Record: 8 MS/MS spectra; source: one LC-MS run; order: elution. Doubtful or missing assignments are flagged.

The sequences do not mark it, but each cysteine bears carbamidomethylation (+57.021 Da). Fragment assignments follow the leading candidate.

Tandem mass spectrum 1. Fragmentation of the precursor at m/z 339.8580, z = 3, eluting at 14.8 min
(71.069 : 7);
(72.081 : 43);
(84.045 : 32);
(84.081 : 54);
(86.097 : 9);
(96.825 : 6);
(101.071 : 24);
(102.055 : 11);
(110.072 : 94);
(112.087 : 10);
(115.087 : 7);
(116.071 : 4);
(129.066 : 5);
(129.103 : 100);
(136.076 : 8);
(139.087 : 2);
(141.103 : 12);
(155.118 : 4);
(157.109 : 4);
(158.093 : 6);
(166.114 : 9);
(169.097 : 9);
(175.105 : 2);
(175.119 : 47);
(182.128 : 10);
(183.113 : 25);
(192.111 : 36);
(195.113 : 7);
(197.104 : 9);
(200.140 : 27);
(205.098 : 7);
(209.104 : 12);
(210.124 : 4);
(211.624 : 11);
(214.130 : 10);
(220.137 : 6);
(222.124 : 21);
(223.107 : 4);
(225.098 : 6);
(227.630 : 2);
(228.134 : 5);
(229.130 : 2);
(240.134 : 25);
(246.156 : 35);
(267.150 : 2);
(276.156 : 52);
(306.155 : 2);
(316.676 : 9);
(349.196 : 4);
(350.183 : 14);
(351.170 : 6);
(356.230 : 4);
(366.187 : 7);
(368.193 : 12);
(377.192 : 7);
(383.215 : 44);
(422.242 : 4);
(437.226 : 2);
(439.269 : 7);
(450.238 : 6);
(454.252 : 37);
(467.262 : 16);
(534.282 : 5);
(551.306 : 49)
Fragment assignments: 175.119 = y1 +R | 246.156 = y2 +A | 383.215 = y3 +H | 192.111 = y3(2+) | 454.252 = y4 +A | 227.630 = y4(2+) | 551.306 = y5 +P | 276.156 = y5(2+) | 240.134 = b2 +[-17.0265]-QK | 368.193 = b3 +Q | 467.262 = b4 +V | 157.109 = y1-18 | 158.093 = y1-17 | 229.130 = y2-17 | 366.187 = y3-17 | 437.226 = y4-17 | 534.282 = y5-17 | 222.124 = b2-18 | 223.107 = b2-17 | 350.183 = b3-18 | 351.170 = b3-17 | 450.238 = b4-17 | 84.045 = a1 | 439.269 = a4 | 141.103 = int PA-28 | 169.097 = int PA | 200.140 = int QV-28 | 209.104 = int AH | 228.134 = int QV | 306.155 = int PAH | 356.230 = int KQV | 377.192 = int PAHA | 72.081 = V immonium | 84.081 = K-17 immonium | 101.071 = Q immonium | 110.072 = H immonium | 112.087 = R-17 immonium
Call: [-17.0265]-QKQVPAHAR, 99%

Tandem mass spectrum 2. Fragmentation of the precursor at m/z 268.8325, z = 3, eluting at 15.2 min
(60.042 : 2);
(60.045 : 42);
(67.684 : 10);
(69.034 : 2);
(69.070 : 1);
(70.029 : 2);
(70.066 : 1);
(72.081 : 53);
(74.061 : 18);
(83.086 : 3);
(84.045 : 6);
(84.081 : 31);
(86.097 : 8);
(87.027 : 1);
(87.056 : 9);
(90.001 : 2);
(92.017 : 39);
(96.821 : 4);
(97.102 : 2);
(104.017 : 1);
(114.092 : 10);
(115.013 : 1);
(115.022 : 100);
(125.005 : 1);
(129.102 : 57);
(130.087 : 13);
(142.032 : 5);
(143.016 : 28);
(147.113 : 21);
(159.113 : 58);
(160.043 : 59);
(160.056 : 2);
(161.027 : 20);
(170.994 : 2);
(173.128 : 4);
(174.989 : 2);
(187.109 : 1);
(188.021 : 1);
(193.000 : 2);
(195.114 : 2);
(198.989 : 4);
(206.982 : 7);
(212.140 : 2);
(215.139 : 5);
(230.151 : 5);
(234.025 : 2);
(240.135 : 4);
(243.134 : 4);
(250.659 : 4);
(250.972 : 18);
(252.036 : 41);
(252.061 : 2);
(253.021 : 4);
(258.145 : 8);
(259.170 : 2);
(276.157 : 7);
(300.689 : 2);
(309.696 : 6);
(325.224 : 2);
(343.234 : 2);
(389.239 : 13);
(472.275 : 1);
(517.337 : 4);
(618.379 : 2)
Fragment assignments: 147.113 = y1 +K | 74.061 = y1(2+) | 276.157 = y2 +E | 389.239 = y3 +L | 517.337 = y4 +K | 259.170 = y4(2+) | 618.379 = y5 +T | 309.696 = y5(2+) | 187.109 = b2 +SV | 129.102 = y1-18 | 130.087 = y1-17 | 258.145 = y2-18 | 250.659 = y4-17(2+) | 300.689 = y5-18(2+) | 60.045 = a1 | 159.113 = a2 | 325.224 = int TKL-18 | 343.234 = int TKL | 472.275 = int TKLE | 72.081 = V immonium | 84.045 = E-18 immonium | 84.081 = K-17 immonium | 86.097 = L/I immonium
Call: SVTKLEK, 98%

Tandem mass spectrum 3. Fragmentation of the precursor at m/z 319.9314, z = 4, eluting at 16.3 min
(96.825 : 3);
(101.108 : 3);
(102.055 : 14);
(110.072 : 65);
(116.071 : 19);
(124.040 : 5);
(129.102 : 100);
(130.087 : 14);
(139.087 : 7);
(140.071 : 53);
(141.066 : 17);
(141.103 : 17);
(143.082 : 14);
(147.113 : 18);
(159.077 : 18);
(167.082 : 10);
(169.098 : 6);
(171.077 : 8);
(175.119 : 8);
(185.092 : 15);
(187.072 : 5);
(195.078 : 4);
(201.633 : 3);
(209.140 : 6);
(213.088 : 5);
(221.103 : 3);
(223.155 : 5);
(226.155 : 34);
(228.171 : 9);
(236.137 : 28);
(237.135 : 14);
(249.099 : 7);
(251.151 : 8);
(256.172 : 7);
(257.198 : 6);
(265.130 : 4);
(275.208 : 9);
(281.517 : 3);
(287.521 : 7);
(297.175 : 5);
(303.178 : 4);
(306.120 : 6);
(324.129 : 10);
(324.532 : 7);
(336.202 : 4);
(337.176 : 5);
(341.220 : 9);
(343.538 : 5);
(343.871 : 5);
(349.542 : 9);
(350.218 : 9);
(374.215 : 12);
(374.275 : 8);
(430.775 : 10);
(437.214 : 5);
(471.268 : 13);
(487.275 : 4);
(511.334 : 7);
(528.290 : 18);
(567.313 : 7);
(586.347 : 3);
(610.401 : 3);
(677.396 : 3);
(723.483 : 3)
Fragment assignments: 147.113 = y1 +K | 275.208 = y2 +K | 374.275 = y3 +V | 511.334 = y4 +H | 256.172 = y4(2+) | 610.401 = y5 +V | 723.483 = y6 +L | 430.775 = y7(2+) +H | 287.521 = y7(3+) | 349.542 = y9(3+) +GE | 129.102 = y1-18 | 130.087 = y1-17 | 257.198 = y2-18 | 213.088 = b2-18 | 102.055 = a1 | 306.120 = int GEH-18 | 324.129 = int GEH | 336.202 = int VHV | 350.218 = int HLV | 437.214 = int GEHL | 487.275 = int HLVH | 101.108 = K immonium | 110.072 = H immonium
Call: ETGEHLVHVKK, 99%

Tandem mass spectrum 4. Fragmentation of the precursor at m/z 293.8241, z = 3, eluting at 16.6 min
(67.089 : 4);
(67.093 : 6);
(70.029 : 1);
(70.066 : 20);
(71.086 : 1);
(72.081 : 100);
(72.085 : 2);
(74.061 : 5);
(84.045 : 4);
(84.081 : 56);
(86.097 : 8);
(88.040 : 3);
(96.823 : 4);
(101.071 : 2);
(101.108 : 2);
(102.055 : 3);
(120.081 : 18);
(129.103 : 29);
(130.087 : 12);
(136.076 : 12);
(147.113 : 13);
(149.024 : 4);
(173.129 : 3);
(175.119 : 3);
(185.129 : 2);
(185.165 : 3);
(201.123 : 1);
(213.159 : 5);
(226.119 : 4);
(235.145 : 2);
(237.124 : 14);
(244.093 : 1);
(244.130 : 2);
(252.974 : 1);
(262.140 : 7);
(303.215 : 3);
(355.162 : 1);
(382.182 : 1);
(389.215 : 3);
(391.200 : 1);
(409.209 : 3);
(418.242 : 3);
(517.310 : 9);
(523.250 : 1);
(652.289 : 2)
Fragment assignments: 147.113 = y1 +K | 74.061 = y1(2+) | 262.140 = y2 +D | 409.209 = y3 +F | 523.250 = y4 +N | 652.289 = y5 +E | 129.103 = y1-18 | 130.087 = y1-17 | 244.130 = y2-18 | 391.200 = y3-18 | 382.182 = y6-17(2+) | 244.093 = int EN | 72.081 = V immonium | 84.045 = E-18 immonium | 84.081 = K-17 immonium | 88.040 = D immonium | 101.108 = K immonium | 102.055 = E immonium | 120.081 = F immonium
Call: VKENFDK, 99%

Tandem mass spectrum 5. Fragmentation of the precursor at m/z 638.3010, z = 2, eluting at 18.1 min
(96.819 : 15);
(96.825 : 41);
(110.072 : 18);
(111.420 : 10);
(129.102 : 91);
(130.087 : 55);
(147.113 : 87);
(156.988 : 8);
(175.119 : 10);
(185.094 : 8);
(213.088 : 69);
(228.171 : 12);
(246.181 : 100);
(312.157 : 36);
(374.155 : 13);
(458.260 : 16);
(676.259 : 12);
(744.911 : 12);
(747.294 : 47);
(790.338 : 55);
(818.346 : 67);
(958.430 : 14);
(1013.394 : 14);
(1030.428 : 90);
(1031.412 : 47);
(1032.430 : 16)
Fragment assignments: 147.113 = y1 +K | 246.181 = y2 +V | 458.260 = y4 +PD | 676.259 = b6 | 747.294 = b7 +A | 374.155 = b7(2+) | 818.346 = b8 +A | 1030.428 = b10 +PD | 129.102 = y1-18 | 130.087 = y1-17 | 228.171 = y2-18 | 1031.412 = y10-17 | 1013.394 = b10-17 | 185.094 = int PD-28 | 213.088 = int PD | 312.157 = int PDV
Call: RACGCAAAPDVK, 90%

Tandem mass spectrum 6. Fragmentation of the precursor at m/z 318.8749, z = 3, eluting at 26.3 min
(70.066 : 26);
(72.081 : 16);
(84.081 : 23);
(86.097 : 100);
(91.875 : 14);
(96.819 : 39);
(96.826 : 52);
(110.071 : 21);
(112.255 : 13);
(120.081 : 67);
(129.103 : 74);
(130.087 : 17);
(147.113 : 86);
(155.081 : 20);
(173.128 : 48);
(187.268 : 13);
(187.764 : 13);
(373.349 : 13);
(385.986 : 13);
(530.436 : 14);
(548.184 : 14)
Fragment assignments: none
Call: no peptide assigned

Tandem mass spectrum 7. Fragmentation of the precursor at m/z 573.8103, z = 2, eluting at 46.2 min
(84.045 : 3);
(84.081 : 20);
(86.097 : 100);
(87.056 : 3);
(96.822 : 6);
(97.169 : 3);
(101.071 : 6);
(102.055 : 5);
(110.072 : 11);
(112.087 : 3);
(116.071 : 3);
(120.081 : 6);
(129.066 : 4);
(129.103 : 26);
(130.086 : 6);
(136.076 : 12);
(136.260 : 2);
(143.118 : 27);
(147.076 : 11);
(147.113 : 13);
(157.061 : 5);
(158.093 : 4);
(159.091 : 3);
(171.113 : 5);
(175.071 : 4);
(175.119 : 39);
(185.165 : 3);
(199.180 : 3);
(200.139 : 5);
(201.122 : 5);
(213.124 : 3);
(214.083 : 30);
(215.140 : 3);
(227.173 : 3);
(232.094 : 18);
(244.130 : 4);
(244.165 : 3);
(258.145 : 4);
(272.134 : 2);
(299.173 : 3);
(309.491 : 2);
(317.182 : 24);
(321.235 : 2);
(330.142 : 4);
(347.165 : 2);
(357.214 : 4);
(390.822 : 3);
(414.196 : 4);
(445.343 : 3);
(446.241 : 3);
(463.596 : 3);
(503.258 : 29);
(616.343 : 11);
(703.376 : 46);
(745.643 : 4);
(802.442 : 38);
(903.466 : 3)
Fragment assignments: 175.119 = y1 +R | 347.165 = y3 +GD | 446.241 = y4 +V | 503.258 = y5 +G | 616.343 = y6 +L | 703.376 = y7 +S | 802.442 = y8 +V | 175.071 = b2 +SS | 232.094 = b3 +G | 158.093 = y1-17 | 272.134 = y2-18 | 330.142 = y3-17 | 157.061 = b2-18 | 214.083 = b3-18 | 147.076 = a2 | 143.118 = int GI-28 | 171.113 = int GI | 201.122 = int SL | 258.145 = int SGI | 357.214 = int SGIV | 86.097 = L/I immonium | 112.087 = R-17 immonium
Call: SSGIVSLGVGDR, 99%

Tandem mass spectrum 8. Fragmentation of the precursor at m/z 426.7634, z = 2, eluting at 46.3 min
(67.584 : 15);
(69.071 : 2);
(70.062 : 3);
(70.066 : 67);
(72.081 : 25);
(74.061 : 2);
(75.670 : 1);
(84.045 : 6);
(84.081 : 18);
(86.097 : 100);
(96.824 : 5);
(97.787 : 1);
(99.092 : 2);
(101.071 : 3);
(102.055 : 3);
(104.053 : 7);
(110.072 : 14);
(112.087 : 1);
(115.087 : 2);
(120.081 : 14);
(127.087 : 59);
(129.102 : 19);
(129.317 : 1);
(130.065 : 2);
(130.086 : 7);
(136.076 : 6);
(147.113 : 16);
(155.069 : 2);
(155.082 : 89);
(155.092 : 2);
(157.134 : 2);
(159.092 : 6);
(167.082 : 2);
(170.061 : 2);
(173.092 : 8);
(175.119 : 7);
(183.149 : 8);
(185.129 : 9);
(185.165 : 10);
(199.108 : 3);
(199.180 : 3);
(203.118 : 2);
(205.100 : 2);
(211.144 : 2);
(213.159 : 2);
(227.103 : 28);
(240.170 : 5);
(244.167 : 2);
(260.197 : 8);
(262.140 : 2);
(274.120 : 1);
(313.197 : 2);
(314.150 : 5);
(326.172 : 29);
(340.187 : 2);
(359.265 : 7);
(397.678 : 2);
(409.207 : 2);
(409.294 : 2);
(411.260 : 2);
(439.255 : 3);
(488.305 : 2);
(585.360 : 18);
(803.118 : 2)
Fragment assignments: none
Call: none found

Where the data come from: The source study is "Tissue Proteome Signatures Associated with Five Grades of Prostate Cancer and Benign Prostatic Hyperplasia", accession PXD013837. The sample was prepared from Homo sapiens. Label-free proteomics profiled prostate tissues from prostate cancer patients across five Gleason-based grades relative to benign prostatic hyperplasia to find proteins that separate low and high grade disease. This deposit contains only the five benign prostatic hyperplasia tissues. Radical prostatectomy tissue in RNAlater, lysed in 6 M urea/DTT, reduced, alkylated, trypsin digested, HLB SPE desalted; nanoLC C18 reversed phase, Orbitrap positive-mode data-dependent HCD, label-free. Sample conditions: material: prostate tissue; clinical group: benign prostatic hyperplasia. Peptides were produced with trypsin as the protease. Recorded with HCD fragmentation (instrument: Q Exactive).